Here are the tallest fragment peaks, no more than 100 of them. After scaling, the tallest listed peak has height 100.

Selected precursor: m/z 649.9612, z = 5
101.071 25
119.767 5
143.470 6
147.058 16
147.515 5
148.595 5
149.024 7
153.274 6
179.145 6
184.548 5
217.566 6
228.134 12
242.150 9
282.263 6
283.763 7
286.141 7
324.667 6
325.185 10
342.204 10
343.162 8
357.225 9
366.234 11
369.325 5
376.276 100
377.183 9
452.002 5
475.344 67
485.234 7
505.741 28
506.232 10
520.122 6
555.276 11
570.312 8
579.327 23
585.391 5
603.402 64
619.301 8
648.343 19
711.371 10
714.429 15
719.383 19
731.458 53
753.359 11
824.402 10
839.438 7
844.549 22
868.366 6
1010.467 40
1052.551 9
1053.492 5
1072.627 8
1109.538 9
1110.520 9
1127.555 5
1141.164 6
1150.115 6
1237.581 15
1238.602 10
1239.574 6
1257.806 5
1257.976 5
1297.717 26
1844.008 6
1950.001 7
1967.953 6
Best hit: AHVTLGC[Propionamide]AADVQPVQTGLDLLDILQQVK[TMT6plex] (prob. 90%)
Mods: propionamide on C7 and a TMT 6/10/11-plex tag on K28
Calculated monoisotopic mass: 3244.7692 Da
Mass error: +0.1 ppm
Bonds covered: 11 of 27
From protein: 2',3'-cyclic-nucleotide 3'-phosphodiesterase (Cnp, P16330)
Protein's organism: Mus musculus
Observed mass: 3244.770 Da
Order taken from the database: A1-G6, A9-D10, P13-I23
Explained peaks: 376.276 -> y1, 475.344 -> y2, 603.402 -> y3, 731.458 -> y4, 1010.467 -> b10, 505.741 -> b10^2+, 101.071 -> imm Q, 579.327 -> b6, 844.549 -> y5, 714.429 -> y4-NH3, 1237.581 -> b12, 228.134 -> int. VQ, 366.234 -> y4^2+, 753.359 -> b7, 555.276 -> b11^2+, 342.204 -> int. LDL, 824.402 -> b8, 325.185 -> int. VQP, 1109.538 -> b11, 242.150 -> int. LQ, 377.183 -> b7^2+, 343.162 -> int. DVQ, 619.301 -> b12^2+, 286.141 -> int. ADV, 585.391 -> y3-H2O

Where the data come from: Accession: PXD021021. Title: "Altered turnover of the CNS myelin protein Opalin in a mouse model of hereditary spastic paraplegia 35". The sample was taken from Mus musculus. Sample conditions: material: brain myelin; mixed conditions: wild type and FA2H knockout at 6, 13 and 17 months. The protease here was trypsin. For these measurements the instrument was LTQ Orbitrap Velos. Charge deconvolution was applied to those fragments whose charge was readable.